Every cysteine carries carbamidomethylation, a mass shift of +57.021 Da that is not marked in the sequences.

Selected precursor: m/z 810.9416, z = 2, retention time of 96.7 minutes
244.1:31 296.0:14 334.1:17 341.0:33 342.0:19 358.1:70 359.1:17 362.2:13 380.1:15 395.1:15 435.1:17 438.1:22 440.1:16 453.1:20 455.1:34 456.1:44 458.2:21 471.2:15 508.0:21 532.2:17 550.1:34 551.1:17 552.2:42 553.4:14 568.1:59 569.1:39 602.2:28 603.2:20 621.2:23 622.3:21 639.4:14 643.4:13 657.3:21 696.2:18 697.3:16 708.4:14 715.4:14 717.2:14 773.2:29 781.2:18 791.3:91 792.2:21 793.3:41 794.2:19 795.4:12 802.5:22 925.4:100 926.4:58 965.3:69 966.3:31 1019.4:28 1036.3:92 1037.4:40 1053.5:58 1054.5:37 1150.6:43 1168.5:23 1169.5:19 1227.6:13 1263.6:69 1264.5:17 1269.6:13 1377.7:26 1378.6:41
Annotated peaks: y2 (244.1), y3 (358.1), y4 (471.2), y5 (602.2), y6 (715.4), y8 (925.4), y9 (1053.5), y10 (1168.5), y11 (1269.6), b4 (453.1), b5 (568.1), b6 (696.2), b9 (1019.4), b11 (1263.6), b12 (1377.7), y3-NH3 (341.0), b3-H2O (334.1), b4-H2O (435.1), b5-H2O (550.1), y3 isotope (359.1), b5-H2O isotope (551.1), y8 isotope (926.4), y9 isotope (1054.5), y10 isotope (1169.5), b11 isotope (1264.5)
Interpretation: STYTDKLPLMINPK
Match confidence: near certain, 99%
Close rivals: none close
Mods: none
Elemental formula: C73H121N17O22S
Cleavages seen: 9 of 13
Source protein: DNA polymerase I (polA, P00582)
Position in protein: 638-651
Protein's organism: Escherichia coli
Measured neutral mass: 1619.869 Da
Order not fixed by the main ion series: S1-Y3, L7-P8, P13-K14

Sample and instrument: The biological material was derived from Escherichia coli. Experimental condition: material: cells. The peptides come from proteins digested with trypsin. The mass spectrometer used was LTQ Orbitrap Elite, with CID as the fragmentation method. The fragment scans are low resolution (about ±0.5 m/z).